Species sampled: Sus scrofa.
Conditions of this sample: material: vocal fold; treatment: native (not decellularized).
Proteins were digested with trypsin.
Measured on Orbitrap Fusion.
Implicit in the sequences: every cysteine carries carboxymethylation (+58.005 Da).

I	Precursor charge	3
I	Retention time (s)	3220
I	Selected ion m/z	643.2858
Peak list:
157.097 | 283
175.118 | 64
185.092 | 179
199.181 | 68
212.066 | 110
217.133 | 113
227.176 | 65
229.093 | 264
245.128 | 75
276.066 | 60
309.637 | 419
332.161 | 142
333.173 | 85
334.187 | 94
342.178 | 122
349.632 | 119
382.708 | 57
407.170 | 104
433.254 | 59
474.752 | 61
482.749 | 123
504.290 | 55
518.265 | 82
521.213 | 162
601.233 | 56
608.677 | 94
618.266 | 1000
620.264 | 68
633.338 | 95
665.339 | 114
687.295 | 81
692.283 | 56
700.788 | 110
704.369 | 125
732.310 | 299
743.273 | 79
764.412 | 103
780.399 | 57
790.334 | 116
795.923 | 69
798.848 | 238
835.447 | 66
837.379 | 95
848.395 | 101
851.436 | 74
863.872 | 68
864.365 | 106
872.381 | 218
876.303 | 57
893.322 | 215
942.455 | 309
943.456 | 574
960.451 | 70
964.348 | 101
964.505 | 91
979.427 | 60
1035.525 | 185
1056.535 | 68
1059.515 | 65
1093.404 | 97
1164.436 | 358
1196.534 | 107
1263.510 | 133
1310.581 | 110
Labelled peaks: y1 = 175.118, y3 = 407.170, y4 = 521.213, y5 = 618.266, y5^2 = 309.637, y6 = 732.310, y7 = 893.322, y9 = 1093.404, y10 = 1164.436, y11 = 1263.510, y12^2 = 700.788, y14^2 = 798.848, y15^2 = 872.381, b2 = 185.092, b3 = 332.161, b6 = 665.339, b6^2 = 333.173, b7 = 764.412, b7^2 = 382.708, b8 = 835.447, b9^2 = 482.749, b10 = 1035.525, b10^2 = 518.265, b11 = 1196.534, b12 = 1310.581, y5-17 = 601.233, y7-17 = 876.303, y14-17^2 = 790.334, y15-17^2 = 863.872, a2 = 157.097, int. PF-28 = 217.133, int. PF = 245.128, int. CN = 276.066, int. PVH = 334.187, int. PVHV = 433.254, int. PVHVA = 504.290, int. PVHVAE = 633.338
Assignment: SPFPVHVAEACNPNACR (prob. 99%)
PTMs: only the fixed ones; Elemental formula: C81H122N24O27S2; Calculated monoisotopic mass: 1926.8353 Da; Observed mass: 1926.836 Da